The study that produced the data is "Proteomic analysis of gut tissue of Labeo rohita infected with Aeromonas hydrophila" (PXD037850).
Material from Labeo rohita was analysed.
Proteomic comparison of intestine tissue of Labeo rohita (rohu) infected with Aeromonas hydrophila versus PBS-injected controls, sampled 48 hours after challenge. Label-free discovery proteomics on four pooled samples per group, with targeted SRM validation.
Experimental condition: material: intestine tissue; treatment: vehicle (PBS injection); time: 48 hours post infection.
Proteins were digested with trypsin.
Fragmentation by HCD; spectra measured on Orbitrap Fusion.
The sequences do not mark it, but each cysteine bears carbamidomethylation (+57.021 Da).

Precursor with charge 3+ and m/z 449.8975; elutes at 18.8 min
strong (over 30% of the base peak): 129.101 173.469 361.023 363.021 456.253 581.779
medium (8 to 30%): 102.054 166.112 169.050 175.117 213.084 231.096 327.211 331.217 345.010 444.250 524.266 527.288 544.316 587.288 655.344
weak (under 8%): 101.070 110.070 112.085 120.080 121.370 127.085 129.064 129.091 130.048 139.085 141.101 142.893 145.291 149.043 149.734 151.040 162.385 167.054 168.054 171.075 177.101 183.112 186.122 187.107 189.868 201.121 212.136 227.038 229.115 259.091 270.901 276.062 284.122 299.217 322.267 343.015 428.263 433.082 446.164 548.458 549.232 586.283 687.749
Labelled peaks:
ion	m/z
R-NH3 immonium	112.085
y2++	166.112
y1	175.117
b2	186.122
b3-NH3	284.122
y2	331.217
y8++	444.250
y9++	524.266
y10++	581.779
b11++	587.288
Likeliest peptide: GKDCVAIASDRR (0.90)
Mods: only the fixed ones; Elemental formula: C53H94N20O19S; Precursor mass error: -1.3 ppm; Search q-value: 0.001; From protein: Proteasome subunit beta (ROHU_021846, A0A498MYG1); Taxon: Labeo rohita